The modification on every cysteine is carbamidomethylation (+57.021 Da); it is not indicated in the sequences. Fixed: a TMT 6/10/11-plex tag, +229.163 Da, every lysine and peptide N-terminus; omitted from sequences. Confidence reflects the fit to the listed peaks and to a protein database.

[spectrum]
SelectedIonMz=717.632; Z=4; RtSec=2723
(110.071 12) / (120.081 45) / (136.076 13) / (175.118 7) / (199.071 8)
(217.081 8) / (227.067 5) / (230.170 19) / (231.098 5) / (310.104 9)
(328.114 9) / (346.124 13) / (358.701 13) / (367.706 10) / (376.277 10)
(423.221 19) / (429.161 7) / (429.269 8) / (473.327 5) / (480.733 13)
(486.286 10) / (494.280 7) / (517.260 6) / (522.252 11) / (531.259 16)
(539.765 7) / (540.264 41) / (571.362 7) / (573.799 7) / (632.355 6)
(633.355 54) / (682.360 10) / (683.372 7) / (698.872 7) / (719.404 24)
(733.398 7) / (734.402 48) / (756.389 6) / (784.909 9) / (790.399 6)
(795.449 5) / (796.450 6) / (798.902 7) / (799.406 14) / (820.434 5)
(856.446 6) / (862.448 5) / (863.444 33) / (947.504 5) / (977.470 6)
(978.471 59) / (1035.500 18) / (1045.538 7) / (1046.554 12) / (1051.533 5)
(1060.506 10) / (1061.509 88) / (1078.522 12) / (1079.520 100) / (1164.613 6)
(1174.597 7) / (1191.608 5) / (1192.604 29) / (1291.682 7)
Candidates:
1. TYWEDNKNSLISYLEQIHR 0.90
Mods: only the fixed ones
Formula: C124[13C]8H201N31[15N]2O38
Theoretical neutral mass: 2866.5019 Da
Matched intensity: 9%
Bond coverage: 6 of 18
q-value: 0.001
From protein: Carboxypeptidase E (CPE, P16870)
Protein positions: 356-374
Organism: Homo sapiens
Stretches of unproven order: T1-Y2, W3-S9, S12-Y13, E15-H18
Identified fragments:
  230.170 cleaved tag
  136.076 imm. Y
  110.071 imm. H
  682.360 y5
  494.280 b2
  1045.538 y8
  798.902 b9(2+)
  175.118 y1
  795.449 y6

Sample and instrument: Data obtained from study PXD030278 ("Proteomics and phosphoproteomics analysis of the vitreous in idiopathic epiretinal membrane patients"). Source organism: Homo sapiens. The sample: material: vitreous humor. Protease: trypsin. Fragmentation: HCD; instrument: Orbitrap Exploris 480.